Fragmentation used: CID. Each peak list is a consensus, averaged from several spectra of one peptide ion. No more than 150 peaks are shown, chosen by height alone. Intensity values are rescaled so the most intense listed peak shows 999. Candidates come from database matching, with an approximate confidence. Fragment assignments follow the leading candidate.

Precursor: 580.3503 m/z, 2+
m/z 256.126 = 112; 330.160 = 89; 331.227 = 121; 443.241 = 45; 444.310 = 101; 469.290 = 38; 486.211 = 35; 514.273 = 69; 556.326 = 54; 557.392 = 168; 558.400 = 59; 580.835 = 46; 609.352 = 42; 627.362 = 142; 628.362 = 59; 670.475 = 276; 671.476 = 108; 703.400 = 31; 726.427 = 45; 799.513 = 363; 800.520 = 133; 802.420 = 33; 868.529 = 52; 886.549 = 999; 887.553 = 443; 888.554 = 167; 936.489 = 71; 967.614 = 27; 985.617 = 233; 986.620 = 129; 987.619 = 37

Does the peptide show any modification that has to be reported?
No.

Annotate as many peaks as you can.
y3 331.23; y4 444.31; y5 557.39; y6 670.48; y7 799.51; y8 886.55; y9 985.62; y8-H2O 868.53; y9-H2O 967.61; b3-H2O 256.13; internal SEL 330.16; internal SELL 443.24; internal ELLL 469.29; y5 M+1 558.40; y6 M+1 671.48; y7 M+1 800.52; y8 M+1 887.55; y8 M+2 888.55; y9 M+1 986.62; y9 M+2 987.62

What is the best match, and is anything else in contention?
SSVSELLLALK - secure, 99%

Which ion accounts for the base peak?
m/z 886.549 = y8; the last 8 residues (SELLLALK), charge 1+.

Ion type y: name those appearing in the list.
y3, y4, y5, y6, y7, y8 and y9.

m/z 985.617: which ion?
At m/z 985.617: y9, corresponding to the last 9 residues (VSELLLALK), charge 1+.